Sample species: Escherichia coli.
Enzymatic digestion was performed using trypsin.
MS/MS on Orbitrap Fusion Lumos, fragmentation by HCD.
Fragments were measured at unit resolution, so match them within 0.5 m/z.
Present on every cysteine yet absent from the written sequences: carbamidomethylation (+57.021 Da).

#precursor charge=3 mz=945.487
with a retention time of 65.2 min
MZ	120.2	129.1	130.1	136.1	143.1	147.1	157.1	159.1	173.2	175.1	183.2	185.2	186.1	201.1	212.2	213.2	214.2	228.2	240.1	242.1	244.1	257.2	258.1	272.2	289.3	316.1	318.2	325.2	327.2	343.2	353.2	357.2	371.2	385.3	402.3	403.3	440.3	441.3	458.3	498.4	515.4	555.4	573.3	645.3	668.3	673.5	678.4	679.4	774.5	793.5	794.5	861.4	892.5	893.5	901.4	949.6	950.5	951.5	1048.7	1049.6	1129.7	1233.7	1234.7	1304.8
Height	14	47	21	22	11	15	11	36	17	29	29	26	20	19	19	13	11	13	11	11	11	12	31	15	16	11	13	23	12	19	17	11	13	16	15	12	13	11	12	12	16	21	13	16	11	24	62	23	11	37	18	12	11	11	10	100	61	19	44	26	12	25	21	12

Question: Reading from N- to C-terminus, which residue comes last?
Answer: Residue: arginine (R).

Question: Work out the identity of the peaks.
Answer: {"imm. Y": 136.1, "y1-H2O": 157.1, "imm. W": 159.1, "a2": 173.2, "y1": 175.1, "b2-H2O": 183.2, "b2": 201.1, "b3-H2O": 240.1, "b3": 258.1, "y2-NH3": 272.2, "y2": 289.3, "a4": 343.2, "b4-H2O": 353.2, "b4": 371.2, "y3-NH3": 385.3, "y3": 402.3, "b5-H2O": 440.3, "b5": 458.3, "y4": 515.4, "b6": 573.3, "y5": 678.4, "y5 iso1": 679.4, "y6": 793.5, "y6 iso1": 794.5, "y7": 892.5, "y8": 949.6, "y8 iso1": 950.5, "y9": 1048.7, "y9 iso1": 1049.6, "b11": 1129.7, "y11": 1233.7, "y11 iso1": 1234.7, "y12": 1304.8}

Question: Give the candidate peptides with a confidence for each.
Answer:
* EAGLSDLSLKDSWGAAGQVGVDYLINR (prob. 99%)